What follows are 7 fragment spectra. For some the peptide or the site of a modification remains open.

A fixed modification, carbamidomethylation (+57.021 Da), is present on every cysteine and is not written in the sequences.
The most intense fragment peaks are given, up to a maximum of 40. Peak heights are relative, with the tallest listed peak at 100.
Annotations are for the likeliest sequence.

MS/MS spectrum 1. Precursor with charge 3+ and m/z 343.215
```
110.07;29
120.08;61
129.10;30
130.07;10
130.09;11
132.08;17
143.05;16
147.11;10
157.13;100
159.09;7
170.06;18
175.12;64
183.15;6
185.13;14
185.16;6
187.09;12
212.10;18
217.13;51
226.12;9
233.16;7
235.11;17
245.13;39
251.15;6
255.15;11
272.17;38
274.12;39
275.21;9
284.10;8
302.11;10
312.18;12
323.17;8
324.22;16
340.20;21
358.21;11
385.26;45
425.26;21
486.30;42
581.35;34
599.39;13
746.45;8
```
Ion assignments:
a2 157.13
Imm-F 120.08
y4 486.30
y1-H2O 129.10
internal PNK 340.20
b2 185.13
y5 599.39
y1-NH3 130.09
y1 147.11
y2 275.21
y6 746.45
Candidates:
1) AIPFLPNKK	99%

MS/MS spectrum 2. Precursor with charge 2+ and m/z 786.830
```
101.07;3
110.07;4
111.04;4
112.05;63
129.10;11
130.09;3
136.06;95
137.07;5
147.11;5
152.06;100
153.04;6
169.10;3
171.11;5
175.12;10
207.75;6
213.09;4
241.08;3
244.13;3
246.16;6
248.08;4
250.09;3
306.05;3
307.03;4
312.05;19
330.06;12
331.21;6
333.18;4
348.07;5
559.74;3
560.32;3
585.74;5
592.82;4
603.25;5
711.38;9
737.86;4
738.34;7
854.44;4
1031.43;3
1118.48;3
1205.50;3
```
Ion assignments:
y1 175.12
b2 171.11
y11-H3PO4++ 603.25
Imm-Q 101.07
y4 560.32
y10-H3PO4 1118.48
y11-H3PO4 1205.50
y10-H3PO4++ 559.74
y9-H3PO4 1031.43
Candidates:
1) LGVSSGDDS[Phospho]DEKQR	65%
2) LGVSS[Phospho]GDDSDEKQR	25%
Same sequence; the site is what is uncertain.

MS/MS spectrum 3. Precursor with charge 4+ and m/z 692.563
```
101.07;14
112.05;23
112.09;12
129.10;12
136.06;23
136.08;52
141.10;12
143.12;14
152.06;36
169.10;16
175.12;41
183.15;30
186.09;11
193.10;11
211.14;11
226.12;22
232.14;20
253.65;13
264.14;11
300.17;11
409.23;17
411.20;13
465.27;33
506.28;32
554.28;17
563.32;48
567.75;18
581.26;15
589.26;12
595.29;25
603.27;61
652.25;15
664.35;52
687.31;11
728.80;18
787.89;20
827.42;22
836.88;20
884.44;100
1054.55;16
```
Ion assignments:
y8 884.44
b11-H3PO4++ 603.27
y6 664.35
Imm-Y 136.08
y5 563.32
y1 175.12
y4 506.28
internal GAP 226.12
y7 827.42
b17-H3PO4++ 836.88
y17-H2O++ 787.89
b10-H3PO4++ 567.75
y3 409.23
internal AP 169.10
y10 1054.55
b11++ 652.25
Imm-Q 101.07
y4++ 253.65
internal PAGGQ 411.20
internal AP-CO 141.10
Imm-R-NH3 112.09
b13-H3PO4++ 687.31
internal GQ 186.09
Candidates:
1) RS[Phospho]RT[Phospho]PMTGQGAPAGGQGIGYTGPPHR	40%
2) RSRT[Phospho]PMT[Phospho]GQGAPAGGQGIGYTGPPHR	30%
3) RS[Phospho]RTPMT[Phospho]GQGAPAGGQGIGYTGPPHR	20%
Same sequence; the site is what is uncertain.

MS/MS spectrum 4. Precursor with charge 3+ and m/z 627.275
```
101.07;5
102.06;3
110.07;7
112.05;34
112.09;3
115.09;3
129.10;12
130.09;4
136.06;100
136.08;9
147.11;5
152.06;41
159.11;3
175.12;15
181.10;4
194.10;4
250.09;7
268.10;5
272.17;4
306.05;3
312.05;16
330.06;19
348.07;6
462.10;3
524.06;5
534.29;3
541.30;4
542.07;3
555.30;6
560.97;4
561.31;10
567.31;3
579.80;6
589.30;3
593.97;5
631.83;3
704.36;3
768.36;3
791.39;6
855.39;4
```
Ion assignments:
y1-H2O 129.10
y9-CH4SO 791.39
a1 101.07
y1 147.11
y9 855.39
y1-NH3 130.09
y6 534.29
y8-CH4SO 704.36
Imm-E 102.06
y8 768.36
Candidates:
1) QGSKS[Phospho]SEQLSSM[Oxidation]SGGSVK	20%
2) QGSKSS[Phospho]EQLSSM[Oxidation]SGGSVK	20%
3) QGS[Phospho]KSSEQLSSM[Oxidation]SGGSVK	15%
Same sequence; the site is what is uncertain.

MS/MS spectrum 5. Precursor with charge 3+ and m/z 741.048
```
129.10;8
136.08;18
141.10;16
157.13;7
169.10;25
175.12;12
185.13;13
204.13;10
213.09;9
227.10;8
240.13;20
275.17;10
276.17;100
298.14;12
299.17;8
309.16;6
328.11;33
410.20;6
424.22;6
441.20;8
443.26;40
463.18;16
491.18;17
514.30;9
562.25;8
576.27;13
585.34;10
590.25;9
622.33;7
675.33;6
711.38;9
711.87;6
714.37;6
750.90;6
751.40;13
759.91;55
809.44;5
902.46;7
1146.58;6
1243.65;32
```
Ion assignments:
y2 276.17
y14++ 759.91
internal PDD 328.11
Imm-Y 136.08
internal PDDY 491.18
y14-NH3++ 751.40
y1 175.12
internal PDDYV 590.25
y13++ 711.38
b4 441.20
internal PPTQ 424.22
internal QPPS 410.20
y14-H2O++ 750.90
y15++ 809.44
Candidates:
1) LPDDYVPPTQPPSARPVDTR	90%

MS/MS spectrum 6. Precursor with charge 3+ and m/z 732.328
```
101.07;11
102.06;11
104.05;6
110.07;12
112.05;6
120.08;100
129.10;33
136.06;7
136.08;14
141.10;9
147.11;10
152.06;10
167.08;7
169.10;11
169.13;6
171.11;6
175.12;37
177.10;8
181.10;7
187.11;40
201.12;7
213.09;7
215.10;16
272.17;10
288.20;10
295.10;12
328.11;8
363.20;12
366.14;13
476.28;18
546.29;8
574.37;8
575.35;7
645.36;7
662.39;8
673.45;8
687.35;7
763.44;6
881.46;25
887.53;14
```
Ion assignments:
y1 175.12
y8 881.46
Imm-H 110.07
Imm-Q 101.07
y2 272.17
Imm-M 104.05
Candidates:
1) HAHS[Phospho]QSMGPMGIPAQGQQPR	35%
2) HAHSQS[Phospho]MGPMGIPAQGQQPR	25%
Same sequence; the site is what is uncertain.

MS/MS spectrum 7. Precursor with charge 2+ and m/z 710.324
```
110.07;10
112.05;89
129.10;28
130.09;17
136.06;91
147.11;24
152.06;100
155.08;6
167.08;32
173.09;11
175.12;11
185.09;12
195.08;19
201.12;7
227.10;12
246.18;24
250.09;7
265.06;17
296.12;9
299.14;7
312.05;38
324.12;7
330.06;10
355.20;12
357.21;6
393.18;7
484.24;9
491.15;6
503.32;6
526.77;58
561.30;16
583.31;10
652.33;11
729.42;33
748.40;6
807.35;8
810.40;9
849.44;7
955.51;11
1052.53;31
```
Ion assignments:
y6 729.42
y1-H2O 129.10
y2 246.18
y1 147.11
y1-NH3 130.09
y10-H3PO4++ 561.30
y8 955.51
a2 173.09
y4 503.32
y3-H2O 357.21
Candidates:
1) EAPS[Phospho]PEPEKEVK	99%

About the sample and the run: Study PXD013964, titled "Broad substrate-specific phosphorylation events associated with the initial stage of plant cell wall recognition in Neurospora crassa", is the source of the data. The biological source of the sample is Neurospora crassa. Peptides were generated by digestion with trypsin. Instrument of acquisition: Q Exactive.